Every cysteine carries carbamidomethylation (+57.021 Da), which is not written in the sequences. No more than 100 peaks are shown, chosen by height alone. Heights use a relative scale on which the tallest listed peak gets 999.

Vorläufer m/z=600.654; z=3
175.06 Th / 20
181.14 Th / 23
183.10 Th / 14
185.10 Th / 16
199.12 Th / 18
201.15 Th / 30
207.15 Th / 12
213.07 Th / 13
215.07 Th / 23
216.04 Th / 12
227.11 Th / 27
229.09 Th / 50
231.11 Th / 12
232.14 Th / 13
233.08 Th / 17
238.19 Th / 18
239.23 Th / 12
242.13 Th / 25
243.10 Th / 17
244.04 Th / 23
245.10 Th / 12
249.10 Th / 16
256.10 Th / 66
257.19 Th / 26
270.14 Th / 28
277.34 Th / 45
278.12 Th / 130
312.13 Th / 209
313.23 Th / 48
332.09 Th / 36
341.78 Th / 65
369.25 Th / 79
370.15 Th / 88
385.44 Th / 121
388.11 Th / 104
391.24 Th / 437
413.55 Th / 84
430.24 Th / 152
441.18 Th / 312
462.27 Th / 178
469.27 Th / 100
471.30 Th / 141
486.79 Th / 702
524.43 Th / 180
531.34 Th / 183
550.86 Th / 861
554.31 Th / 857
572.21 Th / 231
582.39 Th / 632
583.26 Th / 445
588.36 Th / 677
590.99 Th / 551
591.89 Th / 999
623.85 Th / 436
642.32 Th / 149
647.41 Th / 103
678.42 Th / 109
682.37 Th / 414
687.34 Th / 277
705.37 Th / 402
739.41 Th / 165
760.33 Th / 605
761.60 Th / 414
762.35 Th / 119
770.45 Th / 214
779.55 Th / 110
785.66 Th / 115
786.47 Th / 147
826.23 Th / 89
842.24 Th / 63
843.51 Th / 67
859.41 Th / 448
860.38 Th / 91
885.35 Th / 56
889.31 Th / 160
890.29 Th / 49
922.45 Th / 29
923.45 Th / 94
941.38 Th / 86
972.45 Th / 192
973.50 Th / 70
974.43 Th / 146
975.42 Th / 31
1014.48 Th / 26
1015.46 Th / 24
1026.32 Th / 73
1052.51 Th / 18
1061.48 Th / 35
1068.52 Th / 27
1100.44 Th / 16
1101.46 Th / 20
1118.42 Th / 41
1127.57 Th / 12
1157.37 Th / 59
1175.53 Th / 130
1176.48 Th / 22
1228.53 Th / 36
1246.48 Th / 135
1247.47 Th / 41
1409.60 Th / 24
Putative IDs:
1. LPCIYLVDSGGAYLPR(+6) [near certain]
Modified residues: a heavy SILAC label on R16
Formula: C76[13C]6H128N20O23S
Intensity explained: 52%
Bonds covered: 11 of 15
Protein's organism: Homo sapiens
Precursor neutral mass: 1798.940 Da
Assignments:
m/z 181.14: y1
m/z 278.12: y2
m/z 391.24: y3
m/z 554.31: y4
m/z 682.37: y6
m/z 341.78: y6 2+
m/z 739.41: y7
m/z 370.15: y7 2+
m/z 413.55: y8 2+
m/z 941.38: y9
m/z 471.30: y9 2+
m/z 647.41: b5
m/z 760.33: b6
m/z 859.41: b7
m/z 430.24: b7 2+
m/z 974.43: b8
m/z 1061.48: b9
m/z 531.34: b9 2+
m/z 1118.42: b10
m/z 1175.53: b11
m/z 588.36: b11 2+
m/z 1246.48: b12
m/z 623.85: b12 2+
m/z 1409.60: b13
m/z 705.37: b13 2+
m/z 761.60: b14 2+
m/z 923.45: y9-H2O
m/z 462.27: y9-H2O 2+
m/z 786.47: y14-H2O 2+
m/z 550.86: b10-H2O 2+
m/z 1228.53: b12-H2O
m/z 860.38: b7 13C
m/z 975.42: b8 13C
m/z 1176.48: b11 13C
m/z 1247.47: b12 13C

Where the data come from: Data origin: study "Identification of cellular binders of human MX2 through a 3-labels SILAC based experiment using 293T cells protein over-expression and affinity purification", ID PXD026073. The biological source of the sample is Homo sapiens. The sample: strain: 293T; material: cell lysate; extract: streptavidin affinity purification. The digest was prepared with trypsin. Source instrument: LTQ Orbitrap Velos. Expect fragment mass errors of up to 0.5 m/z.